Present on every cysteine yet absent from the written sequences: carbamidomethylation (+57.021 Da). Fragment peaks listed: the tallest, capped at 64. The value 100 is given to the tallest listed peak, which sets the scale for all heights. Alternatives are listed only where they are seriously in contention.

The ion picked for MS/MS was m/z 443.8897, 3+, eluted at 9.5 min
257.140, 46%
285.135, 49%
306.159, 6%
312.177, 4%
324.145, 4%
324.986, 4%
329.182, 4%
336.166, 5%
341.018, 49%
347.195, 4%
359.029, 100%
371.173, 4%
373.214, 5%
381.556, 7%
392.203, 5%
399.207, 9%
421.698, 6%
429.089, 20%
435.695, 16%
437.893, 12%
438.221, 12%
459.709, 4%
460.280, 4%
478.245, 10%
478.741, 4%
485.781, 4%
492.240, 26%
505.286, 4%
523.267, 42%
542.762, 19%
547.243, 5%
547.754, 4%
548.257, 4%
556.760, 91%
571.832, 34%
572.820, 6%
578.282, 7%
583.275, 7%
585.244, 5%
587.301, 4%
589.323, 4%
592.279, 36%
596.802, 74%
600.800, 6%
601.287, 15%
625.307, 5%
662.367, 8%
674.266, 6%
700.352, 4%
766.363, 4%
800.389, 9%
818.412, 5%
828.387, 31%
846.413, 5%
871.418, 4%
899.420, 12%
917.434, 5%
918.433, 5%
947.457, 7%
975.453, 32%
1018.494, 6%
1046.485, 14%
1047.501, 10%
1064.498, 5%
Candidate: HFGQDRELEAK
Confidence: 99%
Modifications: none
Formula: C57H88N18O19
Precursor mass error: -0.0 ppm
Share of listed intensity explained: 47%
Backbone bonds with an ion: 8 of 10
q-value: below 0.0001
Source protein: Transcription termination/antitermination protein NusA (nusA, Q1DAM8)
Location: 45-55
Species: Myxococcus xanthus
Observed mass: 1328.647 Da
Order taken from the database: G3-D5
Peaks accounted for:
- a2, 257.140
- b2, 285.135
- b3-18, 324.145
- y3-18, 329.182
- y3, 347.195
- b6^2+, 371.173
- y6^2+, 373.214
- b7^2+, 435.695
- precursor-18^3+, 437.893
- precursor-17^3+, 438.221
- y4, 460.280
- b8^2+, 492.240
- y9^2+, 523.267
- b9-18^2+, 547.754
- b9-18^2+ M+1, 548.257
- b9^2+, 556.760
- b10-18^2+, 583.275
- b5, 585.244
- y5, 589.323
- b10^2+, 592.279
- y10^2+, 596.802

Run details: Material from Myxococcus xanthus DK 1622 was analysed. Sample conditions: strain: DK1622 background; material: cells. Digestion enzyme: trypsin. Precursors were fragmented using HCD; instrument: Orbitrap Exploris 480.